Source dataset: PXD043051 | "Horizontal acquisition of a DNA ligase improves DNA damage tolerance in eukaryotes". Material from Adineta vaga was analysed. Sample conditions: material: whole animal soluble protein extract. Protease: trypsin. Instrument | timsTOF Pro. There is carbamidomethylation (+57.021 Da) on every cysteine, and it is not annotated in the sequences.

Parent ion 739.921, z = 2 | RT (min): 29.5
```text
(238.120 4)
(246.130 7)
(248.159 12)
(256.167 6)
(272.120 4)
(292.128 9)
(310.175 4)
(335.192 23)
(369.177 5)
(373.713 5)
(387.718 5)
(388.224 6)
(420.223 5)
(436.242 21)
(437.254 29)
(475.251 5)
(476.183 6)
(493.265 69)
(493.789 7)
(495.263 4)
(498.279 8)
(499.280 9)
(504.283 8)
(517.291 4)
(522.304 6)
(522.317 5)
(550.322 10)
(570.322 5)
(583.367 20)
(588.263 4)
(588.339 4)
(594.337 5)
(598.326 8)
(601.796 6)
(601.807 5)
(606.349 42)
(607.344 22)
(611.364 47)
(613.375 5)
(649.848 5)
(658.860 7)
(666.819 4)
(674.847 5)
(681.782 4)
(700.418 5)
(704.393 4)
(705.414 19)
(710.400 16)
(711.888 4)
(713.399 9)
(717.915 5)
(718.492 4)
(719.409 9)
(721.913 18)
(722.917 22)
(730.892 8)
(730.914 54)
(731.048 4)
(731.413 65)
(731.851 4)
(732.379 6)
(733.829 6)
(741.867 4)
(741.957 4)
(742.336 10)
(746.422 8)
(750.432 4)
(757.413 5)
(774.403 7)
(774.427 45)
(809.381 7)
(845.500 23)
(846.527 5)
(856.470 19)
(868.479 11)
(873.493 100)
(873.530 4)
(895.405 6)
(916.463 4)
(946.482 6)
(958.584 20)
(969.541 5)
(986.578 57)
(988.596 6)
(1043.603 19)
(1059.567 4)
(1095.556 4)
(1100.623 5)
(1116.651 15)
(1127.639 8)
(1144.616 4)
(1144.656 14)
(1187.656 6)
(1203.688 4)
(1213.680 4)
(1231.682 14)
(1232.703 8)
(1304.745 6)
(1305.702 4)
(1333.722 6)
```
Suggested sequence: RVNQIYVIGTSTK
Est. probability: 0.99
Modifications: none | Formula: C65H111N19O20 | Share of listed intensity explained: 67% | Cleavages seen: 8 of 12 | Order not shown by the fragments: R1-Q4, T12-K13
Marked peaks: y2 = 248.159, y3 = 335.192, b6^2+ = 387.718, y4 = 436.242, b7^2+ = 437.254, y5-H2O = 475.251, y5 = 493.265, b8^2+ = 493.789, b4 = 498.279, internal QIYV = 504.283, b9^2+ = 522.304, a5 = 583.367, y6-H2O = 588.339, b5-NH3 = 594.337, y6 = 606.349, b11-H2O^2+ = 607.344, b5 = 611.364, y7 = 705.414, p-H2O^2+ = 730.914, p-NH3^2+ = 731.413, b6 = 774.427, a7 = 845.500, b7-NH3 = 856.470, y8 = 868.479, b7 = 873.493, a8 = 958.584, b8-NH3 = 969.541, b8 = 986.578, b9 = 1043.603, a10 = 1116.651, b10 = 1144.656, a11 = 1203.688, b11-H2O = 1213.680, b11 = 1231.682, y12-NH3 = 1305.702